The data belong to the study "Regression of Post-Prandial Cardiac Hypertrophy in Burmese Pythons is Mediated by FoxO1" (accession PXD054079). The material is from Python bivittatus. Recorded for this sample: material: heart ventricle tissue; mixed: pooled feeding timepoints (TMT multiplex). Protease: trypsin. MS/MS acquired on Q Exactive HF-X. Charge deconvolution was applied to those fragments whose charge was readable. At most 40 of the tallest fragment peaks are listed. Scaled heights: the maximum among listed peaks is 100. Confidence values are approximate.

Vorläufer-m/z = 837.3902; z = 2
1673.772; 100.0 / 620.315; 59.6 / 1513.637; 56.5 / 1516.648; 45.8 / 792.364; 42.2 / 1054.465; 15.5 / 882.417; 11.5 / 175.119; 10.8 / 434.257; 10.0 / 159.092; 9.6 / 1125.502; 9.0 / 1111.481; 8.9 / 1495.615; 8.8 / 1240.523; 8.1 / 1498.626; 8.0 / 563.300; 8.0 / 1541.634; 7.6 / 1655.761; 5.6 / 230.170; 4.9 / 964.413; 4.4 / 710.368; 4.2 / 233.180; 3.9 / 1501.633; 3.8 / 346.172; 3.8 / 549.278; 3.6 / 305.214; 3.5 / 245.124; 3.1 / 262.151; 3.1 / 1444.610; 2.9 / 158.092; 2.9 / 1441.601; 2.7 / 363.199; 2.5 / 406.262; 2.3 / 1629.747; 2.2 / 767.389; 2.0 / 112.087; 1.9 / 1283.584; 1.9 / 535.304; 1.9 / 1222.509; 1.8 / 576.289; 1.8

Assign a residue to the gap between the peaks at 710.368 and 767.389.
The difference is 57.021, which corresponds to glycine (G), residue mass 57.021.

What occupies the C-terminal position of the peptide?
Arginine (R).

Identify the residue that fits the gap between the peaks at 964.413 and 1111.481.
The observed gap, 147.068, agrees with the residue mass of phenylalanine (F), 147.068.

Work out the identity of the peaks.
175.119 -> y1, 262.151 -> y2, 363.199 -> y3, 549.278 -> y4, 620.315 -> y5, 792.364 -> y7, 964.413 -> y9, 1111.481 -> y10, 1240.523 -> y11, 434.257 -> b1, 563.300 -> b2, 710.368 -> b3, 767.389 -> b4, 882.417 -> b5, 1054.465 -> b7, 1125.502 -> b8, 158.092 -> y1-NH3, 245.124 -> y2-NH3, 346.172 -> y3-NH3, 1222.509 -> y11-H2O, 406.262 -> a1, 535.304 -> a2, 1673.772 -> parent, 112.087 -> R-NH3 immonium, 159.092 -> W immonium, 305.214 -> intact tag

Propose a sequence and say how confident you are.
[+304.2071]-EEFGDGDAWTSR (99%)

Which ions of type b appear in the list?
b1, b2, b3, b4, b5, b7 and b8.

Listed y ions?
y1, y2, y3, y4, y5, y7, y9, y10 and y11.

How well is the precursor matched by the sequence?
Error +0.3 ppm vs. calculated m/z 837.3900.